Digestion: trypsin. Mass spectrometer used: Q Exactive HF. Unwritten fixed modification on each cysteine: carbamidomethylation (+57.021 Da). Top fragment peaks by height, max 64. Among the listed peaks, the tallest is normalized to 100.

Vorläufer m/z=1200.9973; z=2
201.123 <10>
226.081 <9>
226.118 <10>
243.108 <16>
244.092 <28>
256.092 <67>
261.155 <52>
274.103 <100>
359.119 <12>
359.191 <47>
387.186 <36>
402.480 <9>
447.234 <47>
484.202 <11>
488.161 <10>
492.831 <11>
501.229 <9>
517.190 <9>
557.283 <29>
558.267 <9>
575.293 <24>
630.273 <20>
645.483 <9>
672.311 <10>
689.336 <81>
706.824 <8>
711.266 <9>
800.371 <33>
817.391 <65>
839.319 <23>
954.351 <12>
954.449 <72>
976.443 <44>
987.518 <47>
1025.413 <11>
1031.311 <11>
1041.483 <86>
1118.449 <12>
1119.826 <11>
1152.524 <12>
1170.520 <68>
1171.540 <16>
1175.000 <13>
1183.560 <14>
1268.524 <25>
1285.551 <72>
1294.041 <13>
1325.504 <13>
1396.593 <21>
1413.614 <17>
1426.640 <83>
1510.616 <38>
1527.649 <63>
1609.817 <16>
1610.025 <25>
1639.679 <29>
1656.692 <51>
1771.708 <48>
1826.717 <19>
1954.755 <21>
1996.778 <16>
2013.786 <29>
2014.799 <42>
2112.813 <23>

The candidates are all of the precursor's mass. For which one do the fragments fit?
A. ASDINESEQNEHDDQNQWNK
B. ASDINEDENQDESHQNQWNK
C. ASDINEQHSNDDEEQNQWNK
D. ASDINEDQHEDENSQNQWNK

B fits best.

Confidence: 0.99
Labelled peaks:
274.103,b3+
1041.483,y8+
689.336,y5+
954.449,y7+
1285.551,y10+
1170.520,y9+
256.092,b3-H2O+
817.391,y6+
1527.649,y12+
261.155,y2+
1656.692,y13+
1771.708,y14+
447.234,y3+
359.191,a4+
2014.799,y16+
1510.616,y12-NH3+
387.186,b4+
800.371,y6-NH3+
1639.679,y13-NH3+
557.283,y4-H2O+
244.092,internal NE
1268.524,y10-NH3+
575.293,y4+
1396.593,y11-NH3+
1954.755,b17+
630.273,b6+
1826.717,b16+
1413.614,y11+
1996.778,y16-H2O+
243.108,internal NQ
1152.524,y9-H2O+
359.119,internal NED
484.202,b5-NH3+
672.311,y5-NH3+
488.161,internal NEDE
501.229,b5+
558.267,y4-NH3+
226.081,internal NE-H2O